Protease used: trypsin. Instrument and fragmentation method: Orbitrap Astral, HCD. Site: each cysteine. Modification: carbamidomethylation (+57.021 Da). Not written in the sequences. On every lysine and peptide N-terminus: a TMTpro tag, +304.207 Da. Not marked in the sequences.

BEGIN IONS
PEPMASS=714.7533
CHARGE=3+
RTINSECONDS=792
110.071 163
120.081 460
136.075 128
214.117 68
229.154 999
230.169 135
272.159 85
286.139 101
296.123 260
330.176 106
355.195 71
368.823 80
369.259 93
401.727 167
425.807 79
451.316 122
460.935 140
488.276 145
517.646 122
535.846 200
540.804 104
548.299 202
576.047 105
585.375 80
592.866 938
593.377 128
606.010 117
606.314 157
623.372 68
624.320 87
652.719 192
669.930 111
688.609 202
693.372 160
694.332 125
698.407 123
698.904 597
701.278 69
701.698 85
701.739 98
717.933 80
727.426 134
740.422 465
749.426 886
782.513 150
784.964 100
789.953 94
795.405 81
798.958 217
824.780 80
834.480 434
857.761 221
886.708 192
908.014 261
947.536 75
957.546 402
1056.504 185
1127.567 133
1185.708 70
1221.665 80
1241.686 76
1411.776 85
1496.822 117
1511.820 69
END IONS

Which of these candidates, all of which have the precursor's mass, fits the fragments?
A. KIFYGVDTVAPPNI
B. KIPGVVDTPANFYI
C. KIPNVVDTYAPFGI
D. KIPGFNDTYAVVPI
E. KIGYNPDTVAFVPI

KIGYNPDTVAFVPI, option E. Per candidate, the matched b and y ions number 2 for A, 2 for B, 2 for C, 5 for D and 11 for E.

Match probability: 0.99
Fragment ions: 229.154 y2, 369.259 b1^2, 425.807 b2^2, 535.846 b4^2, 592.866 b5^2, 698.904 b7^2, 749.426 b8^2, 798.958 b9^2, 834.480 b10^2, 908.014 b11^2, 957.546 b12^2, 740.422 b8-H2O^2, 789.953 b9-H2O^2, 272.159 int(TVA), 120.081 imm. F, 136.075 imm. Y